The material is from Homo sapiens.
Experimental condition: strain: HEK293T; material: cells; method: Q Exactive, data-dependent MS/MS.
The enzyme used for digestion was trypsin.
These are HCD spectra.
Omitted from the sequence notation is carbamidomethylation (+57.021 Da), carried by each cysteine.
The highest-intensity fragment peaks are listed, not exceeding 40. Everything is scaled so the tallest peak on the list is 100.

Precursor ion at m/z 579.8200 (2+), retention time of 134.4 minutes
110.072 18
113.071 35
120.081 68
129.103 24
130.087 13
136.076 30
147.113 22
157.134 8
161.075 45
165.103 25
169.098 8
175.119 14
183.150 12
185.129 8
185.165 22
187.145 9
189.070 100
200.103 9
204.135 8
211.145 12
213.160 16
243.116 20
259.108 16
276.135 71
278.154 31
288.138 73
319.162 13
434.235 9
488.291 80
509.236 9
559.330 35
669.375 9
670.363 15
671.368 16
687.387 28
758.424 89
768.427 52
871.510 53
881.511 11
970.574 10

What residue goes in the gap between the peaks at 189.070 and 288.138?
The gap is 99.068, which matches valine (V), residue mass 99.068.

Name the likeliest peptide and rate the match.
GMVLAQAPIMK - probable, 90%

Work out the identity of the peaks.
189.070 → b2
758.424 → y7
488.291 → y4
288.138 → b3
871.510 → y8
161.075 → a2
559.330 → y5
278.154 → y2
687.387 → y6
129.103 → y1-H2O
185.165 → internal VL-CO
147.113 → y1
213.160 → internal VL
670.363 → y6-NH3
130.087 → y1-NH3
183.150 → internal PI-CO
211.145 → internal PI
970.574 → y9
200.103 → internal AQ
157.134 → internal LA-CO
185.129 → internal LA
169.098 → internal AP